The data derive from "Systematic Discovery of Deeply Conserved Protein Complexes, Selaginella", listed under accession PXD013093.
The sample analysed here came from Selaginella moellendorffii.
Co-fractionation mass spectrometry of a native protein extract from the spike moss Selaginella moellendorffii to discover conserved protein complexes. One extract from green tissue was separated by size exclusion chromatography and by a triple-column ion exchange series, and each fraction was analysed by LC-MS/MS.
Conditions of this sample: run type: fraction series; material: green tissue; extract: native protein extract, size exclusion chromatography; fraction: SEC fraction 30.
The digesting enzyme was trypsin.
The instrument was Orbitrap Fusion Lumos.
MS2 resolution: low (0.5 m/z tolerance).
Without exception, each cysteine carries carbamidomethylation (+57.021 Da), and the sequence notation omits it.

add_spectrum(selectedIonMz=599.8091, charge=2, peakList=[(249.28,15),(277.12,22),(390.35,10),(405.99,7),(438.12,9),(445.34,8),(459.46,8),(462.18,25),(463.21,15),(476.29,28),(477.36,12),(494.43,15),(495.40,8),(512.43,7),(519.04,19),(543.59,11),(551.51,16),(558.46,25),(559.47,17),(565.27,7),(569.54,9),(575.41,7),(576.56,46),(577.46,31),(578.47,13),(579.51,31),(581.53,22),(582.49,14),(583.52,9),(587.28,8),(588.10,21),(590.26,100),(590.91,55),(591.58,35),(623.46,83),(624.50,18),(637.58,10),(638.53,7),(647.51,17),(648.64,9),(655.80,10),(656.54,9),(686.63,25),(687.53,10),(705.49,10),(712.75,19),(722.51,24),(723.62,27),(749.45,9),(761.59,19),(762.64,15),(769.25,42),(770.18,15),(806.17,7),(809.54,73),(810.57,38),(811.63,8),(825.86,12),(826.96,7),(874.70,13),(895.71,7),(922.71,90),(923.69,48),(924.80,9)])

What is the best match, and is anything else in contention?
IYISVFGDER
Confidence: 99%
Lower-ranked matches: none in contention

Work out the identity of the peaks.
249.28  a2
277.12  b2
390.35  b3
459.46  b4-H2O
462.18  y8++
476.29  y4
543.59  y9++
558.46  b5-H2O
576.56  b5
590.91  prec-H2O++
623.46  y5
624.50  y5 M+1
705.49  b6-H2O or y6-NH3
722.51  y6
723.62  b6
809.54  y7
810.57  y7 M+1
895.71  b8
922.71  y8
923.69  y8 M+1

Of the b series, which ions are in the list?
b2, b3, b5, b6 and b8.

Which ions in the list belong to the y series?
y4, y5, y6, y7, y8 and y9.

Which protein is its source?
Ribosome-binding factor A (SELMODRAFT_48535, D8SVY2), residues 65 to 74.